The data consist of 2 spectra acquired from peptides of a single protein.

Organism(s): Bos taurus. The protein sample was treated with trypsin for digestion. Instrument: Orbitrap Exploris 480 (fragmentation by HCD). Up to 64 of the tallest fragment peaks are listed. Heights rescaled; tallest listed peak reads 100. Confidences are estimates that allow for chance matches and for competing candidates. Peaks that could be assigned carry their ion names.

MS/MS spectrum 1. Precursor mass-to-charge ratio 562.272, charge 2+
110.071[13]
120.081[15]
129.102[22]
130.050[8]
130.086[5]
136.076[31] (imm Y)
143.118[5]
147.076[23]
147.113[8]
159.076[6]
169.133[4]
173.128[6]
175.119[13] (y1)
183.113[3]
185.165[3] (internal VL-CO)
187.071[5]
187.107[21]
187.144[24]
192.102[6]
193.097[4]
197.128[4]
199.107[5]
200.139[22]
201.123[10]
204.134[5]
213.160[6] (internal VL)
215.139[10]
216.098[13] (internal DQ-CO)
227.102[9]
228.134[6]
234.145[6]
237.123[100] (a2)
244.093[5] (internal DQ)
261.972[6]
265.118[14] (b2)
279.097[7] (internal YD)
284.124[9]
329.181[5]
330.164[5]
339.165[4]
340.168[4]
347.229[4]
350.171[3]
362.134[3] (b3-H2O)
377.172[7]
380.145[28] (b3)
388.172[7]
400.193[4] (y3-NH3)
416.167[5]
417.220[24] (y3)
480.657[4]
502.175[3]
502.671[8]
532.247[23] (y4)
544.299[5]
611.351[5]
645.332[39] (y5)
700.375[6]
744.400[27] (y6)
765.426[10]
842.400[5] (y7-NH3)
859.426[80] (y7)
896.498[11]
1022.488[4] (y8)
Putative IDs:
1. TYDVLDQNR | secure, 99%

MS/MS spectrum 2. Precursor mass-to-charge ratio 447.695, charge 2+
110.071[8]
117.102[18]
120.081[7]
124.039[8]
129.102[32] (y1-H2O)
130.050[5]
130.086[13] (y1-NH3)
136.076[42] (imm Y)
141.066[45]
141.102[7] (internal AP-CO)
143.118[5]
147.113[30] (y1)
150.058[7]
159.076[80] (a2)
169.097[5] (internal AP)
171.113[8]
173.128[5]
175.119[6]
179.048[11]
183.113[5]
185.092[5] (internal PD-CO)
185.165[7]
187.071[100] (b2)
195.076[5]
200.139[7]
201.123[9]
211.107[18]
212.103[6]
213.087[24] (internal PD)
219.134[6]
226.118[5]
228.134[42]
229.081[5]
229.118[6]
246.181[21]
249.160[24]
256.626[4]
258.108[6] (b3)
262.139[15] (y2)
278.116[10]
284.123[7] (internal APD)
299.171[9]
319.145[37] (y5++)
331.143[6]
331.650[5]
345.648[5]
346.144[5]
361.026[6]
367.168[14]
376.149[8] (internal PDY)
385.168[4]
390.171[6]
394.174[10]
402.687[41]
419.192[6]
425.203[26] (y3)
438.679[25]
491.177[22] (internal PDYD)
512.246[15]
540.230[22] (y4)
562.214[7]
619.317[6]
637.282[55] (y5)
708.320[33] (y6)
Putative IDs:
1. GEAPDYDK | secure, 99%

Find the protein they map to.
Glutathione S-transferase (GSTM3, Q2KIV8).

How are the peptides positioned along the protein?
GEAPDYDK (40-47), TYDVLDQNR (164-172).

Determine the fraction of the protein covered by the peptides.
Coverage: 17 of 225 residues, 8%.